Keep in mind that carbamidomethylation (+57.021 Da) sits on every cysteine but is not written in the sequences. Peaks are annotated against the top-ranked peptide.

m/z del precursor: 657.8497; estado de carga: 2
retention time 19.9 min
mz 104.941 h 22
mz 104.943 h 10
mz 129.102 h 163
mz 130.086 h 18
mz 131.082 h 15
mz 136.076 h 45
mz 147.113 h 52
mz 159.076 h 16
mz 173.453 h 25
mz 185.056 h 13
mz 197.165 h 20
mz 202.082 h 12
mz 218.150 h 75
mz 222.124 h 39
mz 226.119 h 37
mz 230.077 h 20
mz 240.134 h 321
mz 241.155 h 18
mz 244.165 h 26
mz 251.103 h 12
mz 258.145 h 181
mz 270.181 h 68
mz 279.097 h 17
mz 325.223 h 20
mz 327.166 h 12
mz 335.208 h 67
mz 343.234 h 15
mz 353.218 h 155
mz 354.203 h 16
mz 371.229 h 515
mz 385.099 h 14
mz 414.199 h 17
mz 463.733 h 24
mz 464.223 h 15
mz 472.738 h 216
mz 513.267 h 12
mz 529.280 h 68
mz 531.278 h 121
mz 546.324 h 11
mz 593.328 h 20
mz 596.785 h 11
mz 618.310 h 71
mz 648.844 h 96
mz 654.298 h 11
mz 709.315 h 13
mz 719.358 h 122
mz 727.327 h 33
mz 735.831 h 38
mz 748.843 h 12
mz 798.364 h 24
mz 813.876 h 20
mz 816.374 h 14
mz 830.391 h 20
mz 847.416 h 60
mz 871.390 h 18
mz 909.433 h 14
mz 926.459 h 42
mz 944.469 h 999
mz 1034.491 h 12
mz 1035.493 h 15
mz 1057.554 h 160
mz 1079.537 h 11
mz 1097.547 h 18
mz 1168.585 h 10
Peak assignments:
- 129.102: y1-H2O
- 130.086: y1-NH3
- 147.113: y1
- 218.150: y2
- 226.119: int. PQ
- 240.134: b2-H2O
- 258.145: b2
- 327.166: int. PQT
- 343.234: a3
- 353.218: b3-H2O
- 354.203: b3-NH3
- 371.229: b3
- 414.199: int. PQTS
- 463.733: y9-H2O 2+
- 464.223: y9-NH3 2+
- 472.738: y9 2+
- 513.267: y5-H2O
- 529.280: y10 2+
- 531.278: y5
- 593.328: y11 2+
- 618.310: y6
- 648.844: p-H2O 2+
- 719.358: y7
- 830.391: y8-NH3
- 847.416: y8
- 926.459: y9-H2O
- 944.469: y9
- 1057.554: y10
- 1079.537: b10-H2O
- 1097.547: b10
- 1168.585: b11
Best match: EKLPQTSPSEAK, very strong
Modified residues: none | Precursor error: +1.6 ppm | Explained intensity: 83% | Cleavages seen: 9 of 11 | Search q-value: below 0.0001 | Observed mass: 1313.685 Da | Order taken from the database: P8-E10

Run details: The study covers Sulfurospirillum multivorans and Sulfurospirillum cavolei NBRC 109482. Sample conditions: material: cells; extract: crude extract, short SDS gel cleanup. Digestion protease: trypsin. Precursors were fragmented using HCD; instrument: Orbitrap Fusion.